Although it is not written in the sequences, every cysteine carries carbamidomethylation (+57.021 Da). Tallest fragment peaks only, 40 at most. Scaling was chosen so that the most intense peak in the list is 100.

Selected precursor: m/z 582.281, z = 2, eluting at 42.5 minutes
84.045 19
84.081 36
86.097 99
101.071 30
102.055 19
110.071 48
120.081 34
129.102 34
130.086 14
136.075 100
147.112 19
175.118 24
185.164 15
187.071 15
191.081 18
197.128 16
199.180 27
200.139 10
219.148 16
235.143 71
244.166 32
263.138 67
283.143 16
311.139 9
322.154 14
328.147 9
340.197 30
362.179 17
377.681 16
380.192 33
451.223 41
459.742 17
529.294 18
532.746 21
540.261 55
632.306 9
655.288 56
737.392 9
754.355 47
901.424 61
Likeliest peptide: VYFVDHNNR
Probability: 99%
Elemental formula: C52H74N16O15
Matched intensity: 51%
Backbone bonds with an ion: 6 of 8
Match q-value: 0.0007
Source protein: E3 ubiquitin-protein ligase SMURF2 (Smurf2, A2A5Z6)
Location: 313-321
Neutral mass: 1162.547 Da
Stretches of unproven order: H6-N8
Ions assigned:
y1: 175.12
y4: 540.26
y5: 655.29
y5^2+: 328.15
y6: 754.36
y6^2+: 377.68
y7: 901.42
y8^2+: 532.75
b2: 263.14
a2: 235.14
int. YF-CO: 283.14
int. YF: 311.14
imm H: 110.07
imm F: 120.08
imm Y: 136.08

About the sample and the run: The sample was sourced from Mus musculus. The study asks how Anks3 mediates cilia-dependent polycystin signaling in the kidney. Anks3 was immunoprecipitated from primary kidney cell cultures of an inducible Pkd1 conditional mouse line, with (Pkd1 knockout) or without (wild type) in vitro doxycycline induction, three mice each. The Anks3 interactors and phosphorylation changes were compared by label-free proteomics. The peptides come from proteins digested with trypsin. Instrument for these spectra: Q Exactive Plus.